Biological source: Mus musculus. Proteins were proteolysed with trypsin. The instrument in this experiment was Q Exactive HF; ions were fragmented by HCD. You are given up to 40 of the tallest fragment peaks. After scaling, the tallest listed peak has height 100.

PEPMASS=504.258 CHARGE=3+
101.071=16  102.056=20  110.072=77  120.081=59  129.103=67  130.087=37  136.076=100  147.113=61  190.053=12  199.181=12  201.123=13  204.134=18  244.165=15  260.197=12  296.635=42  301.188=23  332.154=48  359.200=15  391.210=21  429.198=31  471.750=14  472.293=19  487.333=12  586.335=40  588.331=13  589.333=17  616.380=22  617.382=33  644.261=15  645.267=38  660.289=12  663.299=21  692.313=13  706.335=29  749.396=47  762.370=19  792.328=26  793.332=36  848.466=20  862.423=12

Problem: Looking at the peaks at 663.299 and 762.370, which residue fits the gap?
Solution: The difference is 99.071, which corresponds to valine (V), residue mass 99.068.

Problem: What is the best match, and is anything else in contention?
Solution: HPGHYAVYNLSPR
Confidence in the match: almost certain, 99%
Alternative assignments: none found

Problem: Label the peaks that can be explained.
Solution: imm(H) (110.07), imm(Y) (136.08), int LS (201.12), b5++ (296.64), b6++ (332.15), y3+ (359.20), b4+ (429.20), y4+ (472.29), y5+ (586.34), b6+ (663.30), y6+ (749.40), b7+ (762.37), y7+ (848.47)